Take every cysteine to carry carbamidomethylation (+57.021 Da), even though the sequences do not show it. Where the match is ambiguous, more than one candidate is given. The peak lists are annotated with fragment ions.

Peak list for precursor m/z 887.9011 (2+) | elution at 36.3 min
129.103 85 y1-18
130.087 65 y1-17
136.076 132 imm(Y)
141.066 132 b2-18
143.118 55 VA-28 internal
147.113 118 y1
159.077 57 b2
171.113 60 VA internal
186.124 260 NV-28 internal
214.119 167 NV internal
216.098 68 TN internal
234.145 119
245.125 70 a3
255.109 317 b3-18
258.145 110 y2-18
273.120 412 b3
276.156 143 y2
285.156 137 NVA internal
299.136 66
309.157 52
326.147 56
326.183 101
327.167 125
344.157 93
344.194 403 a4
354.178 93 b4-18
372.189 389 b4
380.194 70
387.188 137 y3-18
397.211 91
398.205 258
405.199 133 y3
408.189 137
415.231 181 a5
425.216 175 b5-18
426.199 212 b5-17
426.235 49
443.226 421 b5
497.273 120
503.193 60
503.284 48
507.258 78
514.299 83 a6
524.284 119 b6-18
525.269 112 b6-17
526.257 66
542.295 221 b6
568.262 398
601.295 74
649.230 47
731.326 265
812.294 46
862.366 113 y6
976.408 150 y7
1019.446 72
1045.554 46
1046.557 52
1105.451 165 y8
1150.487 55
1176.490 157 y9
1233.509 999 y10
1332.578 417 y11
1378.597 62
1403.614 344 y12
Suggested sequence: GTNVAVGAENM(ox)YFEEK, confident, 98%
Mods: oxidation on M11 | Precursor error: -0.2 ppm | Explained intensity: 73% | Cleavages seen: 12 of 15 | Residues whose order the peaks leave open: G1-T2, M11-F13

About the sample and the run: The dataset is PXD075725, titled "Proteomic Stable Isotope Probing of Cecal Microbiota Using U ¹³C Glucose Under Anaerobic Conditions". The digesting enzyme was trypsin. Spectra from Orbitrap Fusion Lumos, fragmentation method HCD.